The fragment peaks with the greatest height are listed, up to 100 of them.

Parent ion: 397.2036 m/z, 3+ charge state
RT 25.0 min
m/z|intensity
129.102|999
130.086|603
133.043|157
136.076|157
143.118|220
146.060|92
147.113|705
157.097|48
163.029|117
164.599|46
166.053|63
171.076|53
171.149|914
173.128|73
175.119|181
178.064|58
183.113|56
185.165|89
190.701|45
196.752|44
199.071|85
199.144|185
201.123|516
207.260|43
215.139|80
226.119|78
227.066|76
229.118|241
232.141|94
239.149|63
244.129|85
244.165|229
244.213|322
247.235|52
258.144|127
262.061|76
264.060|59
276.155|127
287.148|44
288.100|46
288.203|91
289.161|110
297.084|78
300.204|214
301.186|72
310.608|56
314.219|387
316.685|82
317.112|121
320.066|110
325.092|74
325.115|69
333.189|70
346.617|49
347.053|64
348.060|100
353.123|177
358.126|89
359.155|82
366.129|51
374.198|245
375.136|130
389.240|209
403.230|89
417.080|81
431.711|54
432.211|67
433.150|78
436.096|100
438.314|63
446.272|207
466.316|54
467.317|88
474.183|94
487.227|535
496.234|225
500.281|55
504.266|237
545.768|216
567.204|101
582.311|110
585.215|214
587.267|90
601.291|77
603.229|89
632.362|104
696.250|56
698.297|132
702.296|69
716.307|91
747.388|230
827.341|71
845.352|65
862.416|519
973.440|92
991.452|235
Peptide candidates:
1. VVEDDKDLEK | very strong
PTMs: none
Formula: C50H84N12O21
Precursor error: +1.3 ppm
Explained intensity: 46%
Bonds covered: 9 of 9
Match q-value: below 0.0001
Source protein: Filopodin, putative (EHI_080740, C4M9P2)
Precursor neutral mass: 1188.589 Da
Residues whose order the peaks leave open: none
Interpreted peaks: 147.11 = y1+, 276.16 = y2+, 389.24 = y3+, 504.27 = y4+, 632.36 = y5+, 316.69 = y5++, 747.39 = y6+, 374.20 = y6++, 862.42 = y7+, 431.71 = y7++, 991.45 = y8+, 496.23 = y8++, 545.77 = y9++, 199.14 = b2+, 129.10 = y1-H2O+, 130.09 = y1-NH3+, 258.14 = y2-H2O+, 973.44 = y8-H2O+, 487.23 = y8-H2O++, 171.15 = a2+, 359.16 = internal-DDK, 474.18 = internal-DDKD

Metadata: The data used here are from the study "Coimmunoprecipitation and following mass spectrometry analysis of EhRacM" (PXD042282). In terms of species, the sample is from Entamoeba histolytica HM-1:IMSS. The digest was prepared with trypsin. Spectra were acquired on Orbitrap Fusion Lumos.